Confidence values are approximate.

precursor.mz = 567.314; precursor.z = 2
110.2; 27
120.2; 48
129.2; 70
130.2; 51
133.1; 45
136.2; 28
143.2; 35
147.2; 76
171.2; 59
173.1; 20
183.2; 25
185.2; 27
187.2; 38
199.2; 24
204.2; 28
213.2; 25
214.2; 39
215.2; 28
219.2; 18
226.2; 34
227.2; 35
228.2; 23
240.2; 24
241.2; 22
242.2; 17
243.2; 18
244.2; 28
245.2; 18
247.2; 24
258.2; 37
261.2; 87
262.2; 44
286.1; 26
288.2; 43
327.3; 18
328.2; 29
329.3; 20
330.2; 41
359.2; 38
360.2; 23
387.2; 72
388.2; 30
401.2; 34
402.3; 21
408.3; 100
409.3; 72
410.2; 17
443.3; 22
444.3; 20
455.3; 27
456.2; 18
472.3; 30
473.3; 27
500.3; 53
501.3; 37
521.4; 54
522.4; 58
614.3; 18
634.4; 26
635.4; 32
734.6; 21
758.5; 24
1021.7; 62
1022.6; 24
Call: IGDDVIIFNK
Certainty: confident
Other possibilities: none found
Mods: none; Formula: C52H84N12O16; Monoisotopic mass: 1132.6128 Da; Explained intensity: 33%; Cleavages seen: 8 of 9; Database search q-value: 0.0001; From protein: Dolichyl-diphosphooligosaccharide--protein glycosyltransferase subunit 2 (LOC412045, A0A7M7LQ41); Observed mass: 1132.613 Da; Order not shown by the fragments: I1-G2
Fragment matches:
110.2; 27 <none>
120.2; 48 <F immonium>
129.2; 70 <y1-H2O>
130.2; 51 <none>
133.1; 45 <none>
136.2; 28 <none>
143.2; 35 <a2>
147.2; 76 <y1>
171.2; 59 <b2>
173.1; 20 <none>
183.2; 25 <none>
185.2; 27 <none>
187.2; 38 <none>
199.2; 24 <none>
204.2; 28 <none>
213.2; 25 <none>
214.2; 39 <none>
215.2; 28 <none>
219.2; 18 <none>
226.2; 34 <none>
227.2; 35 <none>
228.2; 23 <none>
240.2; 24 <none>
241.2; 22 <none>
242.2; 17 <none>
243.2; 18 <y2-H2O>
244.2; 28 <y2-NH3>
245.2; 18 <none>
247.2; 24 <none>
258.2; 37 <a3>
261.2; 87 <y2>
262.2; 44 <none>
286.1; 26 <b3>
288.2; 43 <none>
327.3; 18 <none>
328.2; 29 <none>
329.3; 20 <none>
330.2; 41 <none>
359.2; 38 <none>
360.2; 23 <none>
387.2; 72 <none>
388.2; 30 <none>
401.2; 34 <b4>
402.3; 21 <none>
408.3; 100 <y3>
409.3; 72 <none>
410.2; 17 <none>
443.3; 22 <none>
444.3; 20 <none>
455.3; 27 <none>
456.2; 18 <none>
472.3; 30 <none>
473.3; 27 <none>
500.3; 53 <b5>
501.3; 37 <none>
521.4; 54 <y4>
522.4; 58 <none>
614.3; 18 <none>
634.4; 26 <y5>
635.4; 32 <none>
734.6; 21 <none>
758.5; 24 <none>
1021.7; 62 <none>
1022.6; 24 <none>

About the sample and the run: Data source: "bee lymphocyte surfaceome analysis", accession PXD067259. The specimen is from Apis mellifera. Sample conditions: material: hemocytes; extract: cell-surface tryptic shaving peptides. The protease used was trypsin. Run on Orbitrap Exploris 240, fragmented with HCD. Fragment masses are of low resolution, good to about 0.5 m/z.